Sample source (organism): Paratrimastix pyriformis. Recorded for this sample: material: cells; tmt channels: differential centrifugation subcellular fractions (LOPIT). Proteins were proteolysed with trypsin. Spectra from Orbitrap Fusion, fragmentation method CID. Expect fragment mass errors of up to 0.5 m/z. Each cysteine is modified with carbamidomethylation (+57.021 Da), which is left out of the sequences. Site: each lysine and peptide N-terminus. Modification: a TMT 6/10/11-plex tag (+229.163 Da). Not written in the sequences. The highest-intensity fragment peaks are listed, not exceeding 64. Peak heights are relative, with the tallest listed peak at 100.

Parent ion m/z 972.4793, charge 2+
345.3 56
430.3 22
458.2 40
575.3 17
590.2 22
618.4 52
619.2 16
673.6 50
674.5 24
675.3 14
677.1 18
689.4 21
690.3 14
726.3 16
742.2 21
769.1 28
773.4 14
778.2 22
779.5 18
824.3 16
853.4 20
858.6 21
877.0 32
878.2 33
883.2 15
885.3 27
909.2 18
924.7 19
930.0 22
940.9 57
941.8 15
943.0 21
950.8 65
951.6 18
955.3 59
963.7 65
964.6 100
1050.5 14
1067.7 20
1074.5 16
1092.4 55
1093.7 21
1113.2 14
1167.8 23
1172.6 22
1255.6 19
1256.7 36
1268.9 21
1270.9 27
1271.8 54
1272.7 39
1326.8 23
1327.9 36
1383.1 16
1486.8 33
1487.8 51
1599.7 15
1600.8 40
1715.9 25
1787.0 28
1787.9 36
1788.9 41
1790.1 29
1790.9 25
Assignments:
* 345.3 = b1+
* 430.3 = a2+
* 458.2 = b2+
* 590.2 = a3+
* 618.4 = b3+
* 619.2 = b3+ 13C
* 677.1 = y5+
* 689.4 = b4+
* 778.2 = y6+
* 824.3 = a5+
* 963.7 = prec-H2O++
* 1050.5 = b7-NH3+
* 1067.7 = b7+
* 1074.5 = y9-H2O+
* 1092.4 = y9+
* 1255.6 = y10+
* 1326.8 = y11+
* 1486.8 = y12+
* 1599.7 = y13+
Suggested sequence: DICAYNTVTNTWTR [0.99]
Modified residues: only the fixed ones
Formula: C81[13C]4H131N22[15N]O27S
Calculated mass: 1942.9410 Da
Species: Paratrimastix pyriformis
Measured neutral mass: 1942.944 Da